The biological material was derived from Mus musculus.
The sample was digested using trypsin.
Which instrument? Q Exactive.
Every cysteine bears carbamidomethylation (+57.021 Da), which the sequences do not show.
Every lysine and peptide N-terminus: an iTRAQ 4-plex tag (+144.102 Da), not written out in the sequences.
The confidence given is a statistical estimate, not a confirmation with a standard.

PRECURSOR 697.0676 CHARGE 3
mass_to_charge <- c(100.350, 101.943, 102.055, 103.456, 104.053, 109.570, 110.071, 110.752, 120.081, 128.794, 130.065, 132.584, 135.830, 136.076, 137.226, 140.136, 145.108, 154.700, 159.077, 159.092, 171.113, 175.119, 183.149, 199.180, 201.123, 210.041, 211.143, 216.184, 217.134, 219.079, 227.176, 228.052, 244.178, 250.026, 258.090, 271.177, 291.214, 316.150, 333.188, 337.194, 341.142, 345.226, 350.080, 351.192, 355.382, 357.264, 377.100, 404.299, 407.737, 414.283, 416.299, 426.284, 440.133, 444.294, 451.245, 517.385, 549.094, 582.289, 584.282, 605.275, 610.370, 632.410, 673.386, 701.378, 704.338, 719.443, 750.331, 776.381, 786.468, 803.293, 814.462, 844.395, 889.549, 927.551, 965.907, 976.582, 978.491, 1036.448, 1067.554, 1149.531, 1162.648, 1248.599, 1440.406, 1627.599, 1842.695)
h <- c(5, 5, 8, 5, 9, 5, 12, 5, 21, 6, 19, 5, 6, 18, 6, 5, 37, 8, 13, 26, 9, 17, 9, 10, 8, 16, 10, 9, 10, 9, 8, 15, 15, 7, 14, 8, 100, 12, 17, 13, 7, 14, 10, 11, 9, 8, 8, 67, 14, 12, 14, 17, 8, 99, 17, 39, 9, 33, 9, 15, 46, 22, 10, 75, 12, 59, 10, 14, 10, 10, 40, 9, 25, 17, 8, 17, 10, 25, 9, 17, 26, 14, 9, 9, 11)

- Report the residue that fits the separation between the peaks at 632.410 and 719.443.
  The spacing comes out at 87.033. That corresponds to serine (S), residue mass 87.032.

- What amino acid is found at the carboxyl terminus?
  K, that is, lysine.

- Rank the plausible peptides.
  - LSVPCILGESGISDIIK (0.99)

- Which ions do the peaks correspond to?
  102.055 [immonium E], 145.108 [whole tag], 171.113 [internal LG], 199.180 [internal IL-CO], 201.123 [internal IS], 227.176 [internal IL], 258.090 [internal PC], 291.214 [y1], 316.150 [internal ISD], 345.226 [b2], 404.299 [y2], 416.299 [a3], 426.284 [b3-H2O], 444.294 [b3], 517.385 [y3], 632.410 [y4], 673.386 [a5], 701.378 [b5], 719.443 [y5], 786.468 [a6], 814.462 [b6], 889.549 [y7], 927.551 [b7], 976.582 [y8], 1162.648 [y10]

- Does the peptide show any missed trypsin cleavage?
  Missed sites: 0.

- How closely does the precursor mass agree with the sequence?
  The expected m/z is 697.0654, making the error +3.1 ppm.